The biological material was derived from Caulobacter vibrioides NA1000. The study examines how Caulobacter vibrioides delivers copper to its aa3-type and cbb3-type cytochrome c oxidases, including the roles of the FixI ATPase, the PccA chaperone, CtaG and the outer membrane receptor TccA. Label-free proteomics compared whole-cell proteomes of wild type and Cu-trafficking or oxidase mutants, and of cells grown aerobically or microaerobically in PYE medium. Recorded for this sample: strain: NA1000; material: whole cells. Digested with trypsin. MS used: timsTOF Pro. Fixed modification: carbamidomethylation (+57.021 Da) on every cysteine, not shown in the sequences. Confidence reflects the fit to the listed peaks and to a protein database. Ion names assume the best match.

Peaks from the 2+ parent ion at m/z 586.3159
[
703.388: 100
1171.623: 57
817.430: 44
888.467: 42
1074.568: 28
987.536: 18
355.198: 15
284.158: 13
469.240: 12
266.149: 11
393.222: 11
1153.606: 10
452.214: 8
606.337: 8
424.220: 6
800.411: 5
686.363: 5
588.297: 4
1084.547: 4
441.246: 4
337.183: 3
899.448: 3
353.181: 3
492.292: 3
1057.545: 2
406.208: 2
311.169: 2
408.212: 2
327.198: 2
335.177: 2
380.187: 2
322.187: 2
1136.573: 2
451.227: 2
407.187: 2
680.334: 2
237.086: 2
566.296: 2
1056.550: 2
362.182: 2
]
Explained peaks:
m/z 322.187: y2 +FR
m/z 393.222: y3 +A
m/z 492.292: y4 +V
m/z 606.337: y5 +N
m/z 703.388: y6 +P
m/z 817.430: y7 +N
m/z 888.467: y8 +A
m/z 987.536: y9 +V
m/z 1074.568: y10 +S
m/z 284.158: b3 +PSV
m/z 355.198: b4 +A
m/z 469.240: b5 +N
m/z 566.296: b6 +P
m/z 680.334: b7 +N
m/z 686.363: y6-NH3
m/z 800.411: y7-NH3
m/z 1056.550: y10-H2O
m/z 1057.545: y10-NH3
m/z 266.149: b3-H2O
m/z 337.183: b4-H2O
m/z 451.227: b5-H2O
m/z 452.214: b5-NH3
m/z 441.246: a5
m/z 1171.623: precursor
m/z 311.169: internal-PNV
Peptide candidates:
  PSVANPNVAFR | almost certain, 99%
Calculated monoisotopic mass: 1170.6146 Da
Explained intensity: 89%
Bonds covered: 9 of 10
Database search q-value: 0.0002
Protein: Vitamin B12 receptor (CCNA_01826, A0A0H3C7I0)
Residues: 357-367
Species: Caulobacter vibrioides
Measured neutral mass: 1170.617 Da
Specificity: one end was not made by the enzyme
Residues the ladder does not order: F10-R11